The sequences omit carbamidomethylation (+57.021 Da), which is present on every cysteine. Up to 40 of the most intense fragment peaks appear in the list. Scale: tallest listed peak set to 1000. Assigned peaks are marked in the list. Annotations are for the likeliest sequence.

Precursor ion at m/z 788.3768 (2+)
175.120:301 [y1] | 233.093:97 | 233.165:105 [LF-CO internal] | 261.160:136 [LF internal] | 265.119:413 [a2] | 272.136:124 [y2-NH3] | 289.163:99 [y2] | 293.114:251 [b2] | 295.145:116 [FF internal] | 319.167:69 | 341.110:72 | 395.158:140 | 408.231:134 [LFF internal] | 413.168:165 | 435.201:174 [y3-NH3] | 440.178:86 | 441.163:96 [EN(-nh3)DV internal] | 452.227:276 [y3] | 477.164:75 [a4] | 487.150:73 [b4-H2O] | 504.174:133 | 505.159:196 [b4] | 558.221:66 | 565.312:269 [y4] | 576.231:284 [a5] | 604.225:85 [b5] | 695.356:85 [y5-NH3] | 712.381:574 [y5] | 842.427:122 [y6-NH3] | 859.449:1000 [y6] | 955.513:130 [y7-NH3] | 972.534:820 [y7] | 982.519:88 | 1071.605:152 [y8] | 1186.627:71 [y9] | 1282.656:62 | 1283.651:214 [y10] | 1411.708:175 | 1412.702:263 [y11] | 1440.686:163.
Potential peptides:
1. YEN(-nh3)DVLFFIYNR: high
Modified residues: ammonia loss on N3 | Molecular formula: C76H102N16O21 | Monoisotopic mass: 1574.7405 Da | Precursor mass error: -0.9 ppm | Intensity explained: 83% | Observed mass: 1574.739 Da

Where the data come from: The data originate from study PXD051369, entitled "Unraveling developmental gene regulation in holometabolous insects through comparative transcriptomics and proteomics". The origin of the sample is Bombyx mori. Experimental condition: material: whole animal; time: pupa, day 3 post-pupation; stage: pupa. The peptides result from digestion with trypsin. Fragmentation: HCD; instrument: Orbitrap Exploris 480.